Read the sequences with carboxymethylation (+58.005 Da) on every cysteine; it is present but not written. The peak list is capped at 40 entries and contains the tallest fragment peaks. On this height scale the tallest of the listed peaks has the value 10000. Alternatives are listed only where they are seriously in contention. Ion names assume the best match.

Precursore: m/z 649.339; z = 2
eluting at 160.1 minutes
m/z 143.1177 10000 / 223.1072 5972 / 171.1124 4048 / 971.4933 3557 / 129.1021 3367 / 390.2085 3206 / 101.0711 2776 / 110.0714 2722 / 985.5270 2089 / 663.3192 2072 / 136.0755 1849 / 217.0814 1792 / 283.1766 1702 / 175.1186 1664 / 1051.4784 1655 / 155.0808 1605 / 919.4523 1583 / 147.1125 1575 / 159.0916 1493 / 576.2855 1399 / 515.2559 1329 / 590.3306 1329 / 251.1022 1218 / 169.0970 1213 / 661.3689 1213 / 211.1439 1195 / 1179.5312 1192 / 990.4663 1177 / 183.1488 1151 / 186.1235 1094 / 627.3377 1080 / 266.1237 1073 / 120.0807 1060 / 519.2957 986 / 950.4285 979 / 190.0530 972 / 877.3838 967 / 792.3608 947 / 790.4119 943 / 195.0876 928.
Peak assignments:
* 175.1186 = y1 +R
* 985.5270 = y9
Top candidate: GSPAPTVLAEEAR [low]
Measured neutral mass: 1296.663 Da

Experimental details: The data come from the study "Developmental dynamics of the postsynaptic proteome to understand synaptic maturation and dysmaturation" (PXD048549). Species in the dataset: Callithrix jacchus and Mus musculus. Postsynaptic density purified by differential and sucrose gradient centrifugation; reduction, carboxymethylation, desalting, trypsin digestion; nano-LC C18 250 min gradient on Q Exactive HF-X, positive mode, top-10 data-dependent acquisition, label-free quantification. Sample details: health: normal; time: adult; extract: postsynaptic density fraction. Proteolysis was carried out with trypsin. Run on Q Exactive HF-X, fragmented with HCD.